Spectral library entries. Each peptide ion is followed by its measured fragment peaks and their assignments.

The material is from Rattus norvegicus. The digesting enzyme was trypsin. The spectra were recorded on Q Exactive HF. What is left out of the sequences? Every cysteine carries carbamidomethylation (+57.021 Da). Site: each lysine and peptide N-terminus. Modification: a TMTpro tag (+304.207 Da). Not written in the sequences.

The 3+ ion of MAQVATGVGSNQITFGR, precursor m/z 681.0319
110.071 43
120.081 32 F immonium
136.076 24
159.092 7
175.119 21 y1
199.181 13
201.123 7
226.119 8
227.176 25
230.170 25
233.180 9
305.215 28 cleaved tag
323.226 28
340.260 10
354.178 11
379.209 7 y3
388.289 17
404.283 8
436.255 15 b1
440.284 16
442.273 15
451.320 70
452.284 7
476.280 26
480.257 16 y4
507.293 22 b2
508.342 11
524.320 7
538.352 23
550.388 10
579.379 10
593.340 9 y5
595.375 20
609.392 15
635.351 100 b3
672.397 9
673.405 16
706.432 7
714.447 7
732.457 10
734.419 11 b4
735.421 11
753.468 8
781.438 22
805.456 16 b5
835.441 9 y7
909.495 27
922.475 15 y8
932.485 8
979.496 22 y9
980.499 35
1003.619 18
1078.568 8 y10
1116.703 20
1135.586 18 y11
1206.696 22
1236.636 18 y12
1247.743 7
1457.790 21
1570.875 8
1801.971 9
1957.097 24
2070.182 8
2200.237 26
Estimated confidence: 99%

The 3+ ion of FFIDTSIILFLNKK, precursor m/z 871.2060
110.071 53
120.081 15 F immonium
159.092 12
230.170 24
233.180 11
305.215 23 cleaved tag
348.257 23
388.288 11
418.299 16
451.320 44 y1
452.283 36 b1
506.334 23
522.357 14
531.383 46
560.373 11
565.367 10
599.352 29 b2
631.410 11
668.442 85
693.424 14
712.436 28 b3
767.510 38
772.480 12
792.443 98
808.452 21
827.462 44 b4
838.547 39
883.623 15 y2
893.428 13
905.531 13
929.538 10
954.627 10
966.607 52
968.483 13
979.520 25
997.533 51 b6-H2O
997.665 36 y3
1009.653 12
1015.544 46 b6
1037.643 46
1042.585 10
1102.700 11
1110.616 37 b7-H2O
1110.750 35 y4
1128.628 35 b7
1214.784 11
1225.585 20
1237.703 28
1241.711 33 b8
1255.717 13
1257.819 47 y5
1354.795 19 b9
1370.903 36 y6
1483.987 21 y7
1556.845 14
1713.917 29
1754.982 13
2161.307 11 b13
2299.366 12
2381.433 10
2437.469 12
2450.470 51
2455.486 92
2611.608 100 precursor
Estimated confidence: 99%

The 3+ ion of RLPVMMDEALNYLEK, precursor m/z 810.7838
110.071 4
120.081 6
136.076 12 Y immonium
228.134 4 internal-LN
230.170 8
249.160 3
250.119 7 internal-NY-CO
278.114 3 internal-NY
305.215 7 cleaved tag
323.225 3
388.289 5
391.198 3 internal-LNY
451.320 31 y1
461.317 3 b1
557.373 3 b2-NH3
562.353 7 y2-H2O
574.399 3 b2
580.363 42 y2
693.447 39 y3
742.526 4 a4
753.496 7 b4-NH3
770.520 4 b4
856.511 21 y4
884.535 5 b5-NH3
901.562 8 b5
953.528 4 y5-NH3
970.554 20 y5
981.521 5
987.494 5
992.509 5
1004.606 4 a6
1032.600 6 b6
1075.643 4
1083.576 3
1083.639 5 y6
1129.100 9
1147.629 66 b7
1190.582 4
1248.677 19 a8
1276.672 79 b8
1303.673 5
1319.715 20 a9
1337.738 3
1347.709 100 b9
1414.693 3
1418.713 7
1432.799 23 a10
1460.793 57 b10
1529.819 3
1546.840 10 a11
1574.835 93 b11
1692.880 5
1709.903 14 a12
1737.899 20 b12
1805.964 4
1822.995 3 a13
1850.984 7 b13
1980.012 7 b14
2109.061 3
2119.102 5
2269.202 12
2274.217 38
2413.312 10
2430.338 11 precursor
Estimated confidence: 99%

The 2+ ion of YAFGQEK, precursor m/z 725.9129
110.071 4
120.081 1 F immonium
136.076 1 Y immonium
173.150 1
179.170 1
230.170 13
232.177 3
233.180 6
248.194 2
300.155 2
305.214 12 cleaved tag
323.225 4
388.288 4
440.283 11 a1
451.320 17 y1
468.278 25 b1
511.320 3 a2
539.315 19 b2
562.352 1 y2-H2O
565.363 2
580.363 9 y2
605.307 2
608.313 2
658.389 5 a3
686.384 14 b3
691.395 2 y3-NH3
708.422 5 y3
716.909 2 precursor-H2O++
717.402 2 precursor-NH3++
743.405 7 b4
751.375 1
752.374 2
754.384 3
757.393 3
760.432 3
765.443 21 y4
822.410 1
823.413 3
828.429 3
843.468 4 a5
871.463 12 b5
912.511 17 y5
972.512 3 a6
983.548 21 y6
986.476 1
1000.506 13 b6
1018.517 4
1057.507 3
1065.534 5
1082.571 2
1140.580 1
1146.613 10
1218.646 6
1221.657 7
1238.688 3
1260.657 2
1264.672 2
1272.661 6
1277.678 12
1289.682 75
1294.698 91
1318.679 1
1323.693 2
1450.820 100 precursor
Estimated confidence: 99%